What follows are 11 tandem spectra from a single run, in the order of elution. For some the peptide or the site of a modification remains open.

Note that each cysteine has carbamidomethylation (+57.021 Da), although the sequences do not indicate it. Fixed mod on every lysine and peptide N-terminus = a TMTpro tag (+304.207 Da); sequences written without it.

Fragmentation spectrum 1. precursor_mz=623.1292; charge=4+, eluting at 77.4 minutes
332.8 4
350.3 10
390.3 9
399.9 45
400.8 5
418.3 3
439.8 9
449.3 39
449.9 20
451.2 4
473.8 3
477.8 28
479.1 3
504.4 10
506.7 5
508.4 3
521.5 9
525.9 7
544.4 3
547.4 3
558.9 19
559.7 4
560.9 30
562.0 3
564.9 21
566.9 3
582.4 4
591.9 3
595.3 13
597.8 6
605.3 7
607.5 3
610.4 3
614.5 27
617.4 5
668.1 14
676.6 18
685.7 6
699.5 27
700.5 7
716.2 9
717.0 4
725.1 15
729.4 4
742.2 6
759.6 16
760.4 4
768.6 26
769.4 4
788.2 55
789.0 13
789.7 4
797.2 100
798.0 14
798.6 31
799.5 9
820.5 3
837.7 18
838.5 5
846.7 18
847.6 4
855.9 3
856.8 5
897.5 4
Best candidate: LPLAVVGSNTIIEVN(deam)GKR, probability 95%
PTMs: deamidation on N15
Monoisotopic mass: 2488.4874 Da
Mass error: +0.1 ppm
Intensity explained: 55%
Peaks accounted for: 797.2 is y12^2, 399.9 is b5^2, 449.3 is b6^2, 798.6 is b5, 560.9 is y7^2, 699.5 is b4, 768.6 is y11^2, 564.9 is y13^3, 676.6 is b11-H2O^2, 846.7 is y13^2, 759.6 is y11-H2O^2, 725.1 is y10^2, 668.1 is y9^2, 504.4 is y6^2, 799.5 is b5 13C, 390.3 is a1 or y4^2, 439.8 is y5^2 or y9-H2O^3, 700.5 is b4 13C, 897.5 is b6, 607.5 is y2, 418.3 is b1

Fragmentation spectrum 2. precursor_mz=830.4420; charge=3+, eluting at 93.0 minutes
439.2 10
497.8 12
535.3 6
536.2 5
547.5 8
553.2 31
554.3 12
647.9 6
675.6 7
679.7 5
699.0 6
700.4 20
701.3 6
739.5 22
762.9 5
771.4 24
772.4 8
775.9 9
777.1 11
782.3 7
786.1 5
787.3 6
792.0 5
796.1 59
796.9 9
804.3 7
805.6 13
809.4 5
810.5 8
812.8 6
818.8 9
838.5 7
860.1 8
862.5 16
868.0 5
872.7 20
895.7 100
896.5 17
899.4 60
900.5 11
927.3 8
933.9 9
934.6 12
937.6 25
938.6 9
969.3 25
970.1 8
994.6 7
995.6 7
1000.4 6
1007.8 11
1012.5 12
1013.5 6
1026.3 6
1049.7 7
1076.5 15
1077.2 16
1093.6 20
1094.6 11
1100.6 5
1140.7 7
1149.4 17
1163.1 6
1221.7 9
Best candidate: FAN(deam)SLVGVQQQLQAFNTYR, probability 90%
PTMs: deamidation on N3
Monoisotopic mass: 2488.3035 Da
Mass error: +0.3 ppm
Intensity explained: 65%
Peaks accounted for: 895.7 is b14^2, 899.4 is y7, 796.1 is b12^2, 553.2 is y4, 969.3 is b15^2, 937.6 is b6, 771.4 is y6, 739.5 is b11^2 or y12-H2O^2, 1093.6 is b8, 700.4 is y5, 1076.5 is b17^2, 554.3 is y4 13C, 1012.5 is y8, 900.5 is y7 13C, 1094.6 is b8 13C, 777.1 is y13^2, 439.2 is y3, 1221.7 is b9, 938.6 is b6 13C, 860.1 is b13^2, 772.4 is y6 13C, 810.5 is a5, 994.6 is b7, 1140.7 is y9, 838.5 is b5, 701.3 is y5 13C, 699.0 is y11^2, 1013.5 is y8 13C, 535.3 is y4-H2O

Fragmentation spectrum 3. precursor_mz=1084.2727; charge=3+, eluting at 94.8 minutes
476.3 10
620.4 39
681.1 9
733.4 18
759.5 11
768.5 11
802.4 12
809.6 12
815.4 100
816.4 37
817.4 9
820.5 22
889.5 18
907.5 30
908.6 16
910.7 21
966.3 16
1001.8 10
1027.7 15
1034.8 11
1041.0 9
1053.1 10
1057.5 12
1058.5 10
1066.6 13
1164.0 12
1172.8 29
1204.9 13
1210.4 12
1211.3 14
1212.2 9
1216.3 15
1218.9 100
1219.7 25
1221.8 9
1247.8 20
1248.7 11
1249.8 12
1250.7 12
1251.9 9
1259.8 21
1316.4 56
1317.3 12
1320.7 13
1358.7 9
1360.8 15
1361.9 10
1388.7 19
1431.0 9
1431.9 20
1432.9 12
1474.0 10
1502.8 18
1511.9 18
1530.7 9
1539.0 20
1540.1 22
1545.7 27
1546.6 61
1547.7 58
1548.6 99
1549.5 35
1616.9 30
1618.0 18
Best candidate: SLDLSSPNMANTVNAALKPLETLSR, probability 99%
PTMs: only the fixed ones
Monoisotopic mass: 3249.7888 Da
Mass error: +2.3 ppm
Intensity explained: 57%
Peaks accounted for: 815.4 is y7, 1218.9 is b18^2, 1316.4 is y22^2, 620.4 is b3, 816.4 is y7 13C, 1616.9 is y12, 907.5 is b6, 1172.8 is y19^2, 820.5 is b5, 910.7 is b15^2, 1259.8 is y21^2, 1431.9 is y10, 1247.8 is y8, 1539.0 is b24^2, 1388.7 is b21^2, 733.4 is b4, 1618.0 is y12 13C, 889.5 is b6-H2O, 966.3 is y15^2, 908.6 is b6 13C, 1360.8 is y9, 1216.3 is y20^2, 1320.7 is b10, 1249.8 is b9, 1432.9 is y10 13C, 802.4 is b5-H2O, 1248.7 is y8 13C, 759.5 is b12-H2O^2, 768.5 is b12^2, 1361.9 is y9 13C, 1001.8 is y16^2, 476.3 is y4, 681.1 is y9^2

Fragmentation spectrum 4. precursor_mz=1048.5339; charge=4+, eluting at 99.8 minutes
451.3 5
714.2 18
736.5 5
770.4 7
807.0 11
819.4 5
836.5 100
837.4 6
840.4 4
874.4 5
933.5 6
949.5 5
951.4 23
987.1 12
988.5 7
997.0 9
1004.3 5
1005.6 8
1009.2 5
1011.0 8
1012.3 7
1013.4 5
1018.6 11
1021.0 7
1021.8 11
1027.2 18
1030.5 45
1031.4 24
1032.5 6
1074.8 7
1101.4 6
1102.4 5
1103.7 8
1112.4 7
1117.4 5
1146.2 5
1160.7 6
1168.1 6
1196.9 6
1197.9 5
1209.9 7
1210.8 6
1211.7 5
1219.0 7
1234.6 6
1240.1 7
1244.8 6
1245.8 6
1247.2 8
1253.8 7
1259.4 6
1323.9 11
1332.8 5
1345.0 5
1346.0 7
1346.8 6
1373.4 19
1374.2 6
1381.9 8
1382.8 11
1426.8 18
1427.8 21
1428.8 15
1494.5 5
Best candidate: SMSCPSTGLTEDILTHIGNVASSVPVENFTIHGGLSR isolated at M+3, probability 90%
PTMs: only the fixed ones
Monoisotopic mass: 4187.0952 Da
Intensity explained: 18%
Peaks accounted for: 1427.8 is a11, 1426.8 is y13, 714.2 is y13^2, 807.0 is y15^2, 1381.9 is b24^2, 770.4 is b4, 1021.0 is y20^2, 1209.9 is b20^2, 1112.4 is b8, 1196.9 is y23^2, 1146.2 is y22^2, 840.4 is y8

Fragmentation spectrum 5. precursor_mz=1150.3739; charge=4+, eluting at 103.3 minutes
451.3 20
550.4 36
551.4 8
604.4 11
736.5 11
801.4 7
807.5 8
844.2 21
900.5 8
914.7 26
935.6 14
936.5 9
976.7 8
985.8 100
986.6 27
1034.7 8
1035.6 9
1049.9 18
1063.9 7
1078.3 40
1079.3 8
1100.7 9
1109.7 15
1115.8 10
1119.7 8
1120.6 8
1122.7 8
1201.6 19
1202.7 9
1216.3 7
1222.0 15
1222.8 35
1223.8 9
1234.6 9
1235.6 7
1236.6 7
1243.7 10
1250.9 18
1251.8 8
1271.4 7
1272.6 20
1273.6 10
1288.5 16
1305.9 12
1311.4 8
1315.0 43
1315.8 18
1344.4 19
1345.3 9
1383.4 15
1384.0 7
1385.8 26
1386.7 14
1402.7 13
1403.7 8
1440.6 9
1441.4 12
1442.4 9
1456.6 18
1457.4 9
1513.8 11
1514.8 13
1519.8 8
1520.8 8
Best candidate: GAGNPQASTLALQSNITQCLLGQPWPLNEAQVQASVVK isolated at M+1, probability 90%
PTMs: only the fixed ones
Monoisotopic mass: 4596.4619 Da
Intensity explained: 51%
Peaks accounted for: 985.8 is y15^2, 1315.0 is b23^2, 1078.3 is y17^2, 550.4 is y2, 1385.8 is b12 or y22^2, 844.2 is y13^2, 451.3 is y1, 1201.6 is b10, 1049.9 is y16^2, 1456.6 is b25^2, 1250.9 is b22^2, 935.6 is y6, 1514.8 is b13 13C, 1305.9 is b23-H2O^2, 604.4 is b4, 1513.8 is b13, 736.5 is y4, 936.5 is y6 13C, 1202.7 is b10 13C, 900.5 is b7, 807.5 is y5, 551.4 is y2 13C, 1034.7 is y7, 1271.4 is y20^2

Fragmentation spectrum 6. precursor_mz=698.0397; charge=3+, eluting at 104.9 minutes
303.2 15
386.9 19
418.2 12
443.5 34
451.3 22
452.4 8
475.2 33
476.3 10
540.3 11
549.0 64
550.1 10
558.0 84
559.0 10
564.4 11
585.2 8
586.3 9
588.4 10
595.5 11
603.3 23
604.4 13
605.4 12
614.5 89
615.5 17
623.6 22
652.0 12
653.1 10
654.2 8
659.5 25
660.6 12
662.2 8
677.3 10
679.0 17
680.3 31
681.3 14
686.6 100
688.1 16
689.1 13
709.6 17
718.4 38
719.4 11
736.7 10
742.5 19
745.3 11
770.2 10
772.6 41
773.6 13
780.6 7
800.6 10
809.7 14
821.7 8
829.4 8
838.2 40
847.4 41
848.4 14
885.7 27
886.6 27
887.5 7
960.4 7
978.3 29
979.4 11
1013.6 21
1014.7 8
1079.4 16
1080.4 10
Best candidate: VIAALLQTMEDQGN(deam)QR, probability 85%; VIAALLQTMEDQGNQ(deam)R, probability 15%
Same sequence; the site is what is uncertain.
PTMs: deamidation on N14
Monoisotopic mass: 2091.0955 Da
Mass error: +0.8 ppm
Intensity explained: 63%
Peaks accounted for for the first candidate: 614.5 is b9-H2O^2, 558.0 is b8^2, 549.0 is b8-H2O^2, 772.6 is b5, 847.4 is y7, 838.2 is b13^2, 718.4 is y6, 443.5 is b6^2, 475.2 is y4, 978.3 is y8, 885.7 is b6, 659.5 is b4, 603.3 is y5, 623.6 is b9^2, 1013.6 is b7, 688.1 is b10^2, 1079.4 is y9, 303.2 is y2, 848.4 is y7 13C, 809.7 is b12^2, 773.6 is b5 13C, 660.6 is b4 13C, 418.2 is y3, 979.4 is y8 13C, 719.4 is y6 13C, 540.3 is y9^2, 1080.4 is y9 13C, 800.6 is b12-H2O^2, 476.3 is y4 13C, 588.4 is b3, 586.3 is y5-NH3, 1014.7 is b7 13C, 829.4 is y7-H2O, 960.4 is y8-H2O

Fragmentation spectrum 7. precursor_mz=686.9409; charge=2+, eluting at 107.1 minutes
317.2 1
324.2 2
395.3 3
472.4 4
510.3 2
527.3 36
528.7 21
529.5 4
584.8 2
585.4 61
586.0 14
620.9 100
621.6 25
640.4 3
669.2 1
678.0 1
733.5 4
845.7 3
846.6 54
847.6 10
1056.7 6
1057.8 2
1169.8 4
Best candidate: TLTLLPLLAN, probability 90%
PTMs: only the fixed ones
Monoisotopic mass: 1371.8662 Da
Mass error: +0.8 ppm
Intensity explained: 33%
Peaks accounted for: 846.6 is b5, 527.3 is y5, 847.6 is b5 13C, 1056.7 is b7, 733.5 is b4, 1169.8 is b8, 640.4 is y6, 510.3 is y5-NH3, 1057.8 is b7 13C, 317.2 is y3

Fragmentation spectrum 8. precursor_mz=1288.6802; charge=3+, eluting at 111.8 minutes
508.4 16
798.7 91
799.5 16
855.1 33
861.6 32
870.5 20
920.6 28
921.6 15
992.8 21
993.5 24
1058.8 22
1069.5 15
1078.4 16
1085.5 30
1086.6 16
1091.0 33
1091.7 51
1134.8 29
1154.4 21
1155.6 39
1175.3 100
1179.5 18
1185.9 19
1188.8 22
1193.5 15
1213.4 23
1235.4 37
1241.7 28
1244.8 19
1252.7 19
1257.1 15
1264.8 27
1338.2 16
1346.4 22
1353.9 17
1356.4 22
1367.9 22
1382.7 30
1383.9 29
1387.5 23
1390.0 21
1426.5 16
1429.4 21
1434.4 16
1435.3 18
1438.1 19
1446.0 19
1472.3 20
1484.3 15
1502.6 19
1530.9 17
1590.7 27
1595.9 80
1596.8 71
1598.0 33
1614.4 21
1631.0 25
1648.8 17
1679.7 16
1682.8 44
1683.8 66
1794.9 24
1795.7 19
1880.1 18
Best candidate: FGGQLLSFDIGDQPVFEIPLSNVSQCTTGK isolated at M+1, probability 80%
Peaks accounted for: 798.7 is y12^2, 1595.9 is y12, 1596.8 is y12 13C, 1682.8 is b13, 1155.6 is y18^2, 855.1 is y13^2, 1091.0 is y17^2, 1085.5 is y7, 1382.7 is b10, 1383.9 is b10 13C, 1134.8 is b18^2, 920.6 is b6, 1346.4 is y22-H2O^2, 1390.0 is b23^2, 870.5 is y5, 1472.3 is y24^2, 1252.7 is b9-NH3, 1086.6 is y7 13C, 508.4 is y2, 1078.4 is b17^2, 921.6 is b6 13C

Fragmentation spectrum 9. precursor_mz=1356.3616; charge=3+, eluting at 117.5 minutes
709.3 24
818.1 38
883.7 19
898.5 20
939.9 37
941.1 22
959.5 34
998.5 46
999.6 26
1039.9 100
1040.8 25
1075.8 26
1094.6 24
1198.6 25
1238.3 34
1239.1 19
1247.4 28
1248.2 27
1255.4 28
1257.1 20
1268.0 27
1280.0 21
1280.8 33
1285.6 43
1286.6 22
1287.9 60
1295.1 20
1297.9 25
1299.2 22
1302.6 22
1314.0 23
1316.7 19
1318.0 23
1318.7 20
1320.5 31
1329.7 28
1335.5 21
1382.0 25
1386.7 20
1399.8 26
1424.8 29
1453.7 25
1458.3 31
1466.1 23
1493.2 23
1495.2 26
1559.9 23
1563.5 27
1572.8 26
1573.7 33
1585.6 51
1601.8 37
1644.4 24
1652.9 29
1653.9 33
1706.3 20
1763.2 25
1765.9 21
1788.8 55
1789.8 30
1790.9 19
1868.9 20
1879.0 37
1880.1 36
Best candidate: LEGLLENTDYTVLLQAAQDTTWSSITSTAFTTGGR isolated at M+2, probability 85%
PTMs: only the fixed ones
Monoisotopic mass: 4064.0551 Da
Intensity explained: 32%
Peaks accounted for: 1788.8 is y17, 998.5 is y10, 1285.6 is y13, 1879.0 is b14, 1880.1 is b14 13C, 1238.3 is b20-H2O^2, 1653.9 is b12 13C, 1789.8 is y17 13C, 1652.9 is b12, 1247.4 is b20^2, 1572.8 is y15, 999.6 is y10 13C, 1198.6 is y12, 1453.7 is y14-H2O, 1297.9 is b21^2, 709.3 is y7, 1286.6 is y13 13C, 1765.9 is b13, 1257.1 is y24^2

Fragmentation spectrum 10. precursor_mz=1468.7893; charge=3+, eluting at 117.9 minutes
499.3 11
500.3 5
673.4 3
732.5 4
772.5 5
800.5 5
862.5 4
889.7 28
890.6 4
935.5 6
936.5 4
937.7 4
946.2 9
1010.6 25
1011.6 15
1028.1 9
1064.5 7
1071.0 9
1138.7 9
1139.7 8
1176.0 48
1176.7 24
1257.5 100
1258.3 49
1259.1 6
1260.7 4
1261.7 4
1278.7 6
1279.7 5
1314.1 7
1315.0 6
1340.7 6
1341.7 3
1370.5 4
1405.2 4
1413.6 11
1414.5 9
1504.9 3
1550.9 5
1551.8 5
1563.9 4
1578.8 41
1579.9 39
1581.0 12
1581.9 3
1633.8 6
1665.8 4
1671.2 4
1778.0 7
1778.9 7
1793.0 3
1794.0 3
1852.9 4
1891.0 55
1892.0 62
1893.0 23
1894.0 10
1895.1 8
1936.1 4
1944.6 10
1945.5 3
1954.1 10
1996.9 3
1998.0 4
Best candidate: AWQTATTTLNASNLIYPIFVTDVPDDIQPITSLPGVAR isolated at M+1, probability 75%; AWQTATTTLNASN(deam)LIYPIFVTDVPDDIQPITSLPGVAR, probability 10%; AWQTATTTLN(deam)ASNLIYPIFVTDVPDDIQPITSLPGVAR, probability 5%
The 1 Da shift has two readings: isotope or deamidation.
Peaks accounted for for the first candidate: 1257.5 is y23^2, 1892.0 is b15 13C, 1891.0 is b15, 1176.0 is y22^2, 1578.8 is y15, 1579.9 is y15 13C, 889.7 is b14^2, 1010.6 is y10, 1011.6 is y10 13C, 499.3 is y5, 1413.6 is b23^2, 1071.0 is y20^2, 946.2 is b15^2, 1138.7 is y11, 1139.7 is y11 13C, 1778.9 is b14 13C, 1778.0 is b14, 1064.5 is b7, 1278.7 is b9, 935.5 is a6, 1550.9 is b12, 800.5 is y8, 1551.8 is b12 13C, 1279.7 is b9 13C, 500.3 is y5 13C, 1261.7 is b9-NH3, 1370.5 is y25^2, 862.5 is b5, 1260.7 is b9-H2O, 1852.9 is b31^2, 1794.0 is y17 13C, 673.4 is b3-NH3, 1793.0 is y17

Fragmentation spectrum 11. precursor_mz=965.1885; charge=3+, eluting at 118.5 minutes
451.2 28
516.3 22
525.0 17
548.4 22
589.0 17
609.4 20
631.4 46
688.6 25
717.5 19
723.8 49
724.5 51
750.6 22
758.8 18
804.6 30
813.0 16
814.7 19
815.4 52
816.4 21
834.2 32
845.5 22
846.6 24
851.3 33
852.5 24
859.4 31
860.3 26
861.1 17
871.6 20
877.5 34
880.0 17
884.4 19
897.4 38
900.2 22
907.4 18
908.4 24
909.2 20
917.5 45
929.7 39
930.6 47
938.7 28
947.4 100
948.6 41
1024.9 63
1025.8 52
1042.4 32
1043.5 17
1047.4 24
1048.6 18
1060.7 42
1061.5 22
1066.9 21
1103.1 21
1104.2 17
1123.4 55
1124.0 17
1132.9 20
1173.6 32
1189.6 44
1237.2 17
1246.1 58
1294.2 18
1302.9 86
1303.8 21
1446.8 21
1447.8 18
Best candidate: SVLLCGIEAQ(deam)ACILNTTLDLLDR, probability 85%
PTMs: deamidation on Q10
Monoisotopic mass: 2892.5261 Da
Mass error: +6.1 ppm
Intensity explained: 39%
Peaks accounted for: 1302.9 is b21^2, 1024.9 is b16^2, 1246.1 is b20^2, 1123.4 is b18-H2O^2, 723.8 is y12^2, 631.4 is y5, 917.5 is b14^2, 1189.6 is b19^2, 1060.7 is y9, 877.5 is b5, 1173.6 is y10, 859.4 is y15^2, 804.6 is b12^2, 1047.4 is b7, 1061.5 is y9 13C, 516.3 is y4, 845.5 is y7, 1446.8 is y12, 717.5 is b4, 1237.2 is b20-H2O^2

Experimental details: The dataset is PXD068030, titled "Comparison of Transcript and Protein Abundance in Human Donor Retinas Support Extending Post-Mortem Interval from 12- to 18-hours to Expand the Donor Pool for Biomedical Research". Sample origin: Homo sapiens. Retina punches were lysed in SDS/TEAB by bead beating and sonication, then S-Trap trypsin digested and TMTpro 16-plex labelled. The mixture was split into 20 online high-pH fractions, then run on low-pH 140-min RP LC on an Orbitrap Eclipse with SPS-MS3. Conditions of this sample: material: retina (macular punch inferior to fovea); mixed in multiplex: post-mortem interval 12 h and 18 h, 7 donors; fraction: high pH fraction 33% acetonitrile. Proteins were digested with trypsin. Fragmentation: CID; instrument: Orbitrap Eclipse. Fragment m/z values are accurate only to about 0.5.